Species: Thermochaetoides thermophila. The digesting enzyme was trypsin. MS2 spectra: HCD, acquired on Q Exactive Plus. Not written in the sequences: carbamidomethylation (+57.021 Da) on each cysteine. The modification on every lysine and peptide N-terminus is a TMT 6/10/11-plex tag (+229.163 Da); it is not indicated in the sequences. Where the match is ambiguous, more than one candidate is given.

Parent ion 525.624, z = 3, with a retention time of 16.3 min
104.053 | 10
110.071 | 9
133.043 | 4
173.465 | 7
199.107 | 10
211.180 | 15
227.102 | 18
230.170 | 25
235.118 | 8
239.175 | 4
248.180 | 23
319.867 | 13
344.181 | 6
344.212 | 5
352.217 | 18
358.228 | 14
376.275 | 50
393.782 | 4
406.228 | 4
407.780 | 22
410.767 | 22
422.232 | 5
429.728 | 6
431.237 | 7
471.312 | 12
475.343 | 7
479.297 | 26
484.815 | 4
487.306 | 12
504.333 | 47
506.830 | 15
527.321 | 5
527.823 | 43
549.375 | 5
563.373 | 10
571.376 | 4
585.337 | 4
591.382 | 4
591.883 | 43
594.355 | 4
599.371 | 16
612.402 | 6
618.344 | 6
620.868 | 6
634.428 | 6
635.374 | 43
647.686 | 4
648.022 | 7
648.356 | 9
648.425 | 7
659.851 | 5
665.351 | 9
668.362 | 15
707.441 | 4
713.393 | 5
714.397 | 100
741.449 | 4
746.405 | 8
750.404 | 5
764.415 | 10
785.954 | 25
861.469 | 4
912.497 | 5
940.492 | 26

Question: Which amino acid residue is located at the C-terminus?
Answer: Lysine, symbol K.

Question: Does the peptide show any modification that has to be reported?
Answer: Negative.

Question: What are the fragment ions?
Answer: y1 +K 376.28, y2 +Q 504.33, y3 +M 635.37, y4 +E 764.42, y5 +P 861.47, y5++ 431.24, b1 +Q 358.23, b2 +I 471.31, b4 +GA 599.37, b5 +D 714.40, b7 +PE 940.49, y2-NH3 487.31, y3-NH3 618.34, y4-H2O 746.41, y5-H2O++ 422.23, a4 571.38, a7 912.50, int(PE-CO) 199.11, int(PE) 227.10, imm M 104.05, intact tag 230.17

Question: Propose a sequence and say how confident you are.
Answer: {"QIGADPEMQK": "near certain, 99%"}

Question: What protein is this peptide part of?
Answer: Eukaryotic translation initiation factor 3 subunit A (TIF32, G0SHB1, Chaetomium thermophilum), residues 433 to 442.

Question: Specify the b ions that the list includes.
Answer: b1, b2, b4, b5 and b7.